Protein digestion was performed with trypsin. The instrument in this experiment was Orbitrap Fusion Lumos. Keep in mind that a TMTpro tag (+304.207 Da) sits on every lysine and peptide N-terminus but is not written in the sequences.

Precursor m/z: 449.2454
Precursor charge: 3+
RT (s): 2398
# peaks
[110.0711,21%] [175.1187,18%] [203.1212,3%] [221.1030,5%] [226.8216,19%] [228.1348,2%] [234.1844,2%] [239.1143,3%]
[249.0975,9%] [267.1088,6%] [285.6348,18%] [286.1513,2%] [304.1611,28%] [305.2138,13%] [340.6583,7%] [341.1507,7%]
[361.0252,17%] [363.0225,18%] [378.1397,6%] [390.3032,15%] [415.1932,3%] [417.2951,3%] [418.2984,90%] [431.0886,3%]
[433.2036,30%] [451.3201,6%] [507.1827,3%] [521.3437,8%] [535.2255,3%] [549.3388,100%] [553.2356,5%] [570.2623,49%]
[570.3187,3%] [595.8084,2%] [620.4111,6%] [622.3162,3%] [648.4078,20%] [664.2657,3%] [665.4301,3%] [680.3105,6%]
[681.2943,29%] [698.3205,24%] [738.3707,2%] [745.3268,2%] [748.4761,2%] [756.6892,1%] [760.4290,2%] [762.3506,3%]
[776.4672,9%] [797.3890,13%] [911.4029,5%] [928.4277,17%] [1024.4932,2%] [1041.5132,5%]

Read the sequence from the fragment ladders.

Neutral precursor mass: 1344.714 Da, from m/z 449.2454 at charge 3+.

y ladder, starting at 19.018 for water plus a proton, read from the C-terminus:
y1 175.1187: +156.1009 = R
y2 304.1611: +129.0424 = E
y3 433.2036: +129.0425 = E
y4 570.2623: +137.0587 = H
y5 698.3205: +128.0582 = Q
y6 797.3890: +99.0685 = V
y7 928.4277: +131.0387 = M
Remainder from the last y ion to MH+: 417.29 = L/I with the terminal +304.21

b ladder (N-terminus first), start = proton (1.007):
b1 418.2984: +417.2911 = L/I with the terminal +304.21
b2 549.3388: +131.0404 = M
b3 648.4078: +99.0690 = V
b4 776.4672: +128.0594 = Q

Peptide match LMVQHEER; calc. mass 1344.714 Da. Note that the steps do not separate L from I.

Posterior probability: 99%
Identified fragments: 110.0711: imm. H | 175.1187: y1 | 228.1348: int VQ | 239.1143: int HE-CO | 249.0975: int HE-H2O | 267.1088: int HE | 285.6348: y4++ | 286.1513: y2-H2O | 304.1611: y2 | 305.2138: tag ion | 340.6583: y5-H2O++ | 341.1507: y5-NH3++ | 390.3032: a1 | 415.1932: y3-H2O | 418.2984: b1 | 433.2036: y3 | 521.3437: a2 | 549.3388: b2 | 553.2356: y4-NH3 | 570.2623: y4 | 620.4111: a3 | 648.4078: b3 | 680.3105: y5-H2O | 681.2943: y5-NH3 | 698.3205: y5 | 776.4672: b4 | 797.3890: y6 | 911.4029: y7-NH3 | 928.4277: y7